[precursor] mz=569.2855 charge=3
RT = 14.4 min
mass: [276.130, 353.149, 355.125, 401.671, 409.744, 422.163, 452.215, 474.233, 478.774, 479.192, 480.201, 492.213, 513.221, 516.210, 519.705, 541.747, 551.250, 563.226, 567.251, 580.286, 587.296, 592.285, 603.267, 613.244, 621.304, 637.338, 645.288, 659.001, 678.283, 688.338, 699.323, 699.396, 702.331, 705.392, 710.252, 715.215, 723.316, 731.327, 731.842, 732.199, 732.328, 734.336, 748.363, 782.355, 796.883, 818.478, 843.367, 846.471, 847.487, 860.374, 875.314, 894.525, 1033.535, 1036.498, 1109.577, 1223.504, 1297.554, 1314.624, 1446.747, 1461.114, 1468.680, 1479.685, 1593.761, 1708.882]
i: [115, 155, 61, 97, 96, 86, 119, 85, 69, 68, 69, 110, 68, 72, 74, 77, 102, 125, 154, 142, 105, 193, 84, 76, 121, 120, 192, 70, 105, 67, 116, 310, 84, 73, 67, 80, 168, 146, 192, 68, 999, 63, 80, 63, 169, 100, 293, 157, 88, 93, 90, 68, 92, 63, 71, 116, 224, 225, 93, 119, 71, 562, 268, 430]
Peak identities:
  645.288 y6
  732.328 y7 +S
  860.374 y8 +Q
  1223.504 y11 +DTF
  1479.685 y13 +QK
  796.883 y14(2+) +L
  699.396 b6
  846.471 b7 +F
  843.367 y8-NH3
  603.267 y11-H2O(2+)
  731.327 y13-H2O(2+)
  731.842 y13-NH3(2+)
Peptide: LLQKDTFQSGAHVDF - very likely, 90%
Elemental formula: C77H116N20O24
Precursor error: -7.3 ppm
Intensity explained: 37%
Bond coverage: 7 of 14
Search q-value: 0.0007
Measured neutral mass: 1704.835 Da
Residues the ladder does not order: Q3-K4, D5-T6, G10-F15

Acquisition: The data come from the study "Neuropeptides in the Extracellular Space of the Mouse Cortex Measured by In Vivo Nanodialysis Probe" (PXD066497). The sample was obtained from Mus musculus. Protease digestion: not performed. Acquired on timsTOF Pro.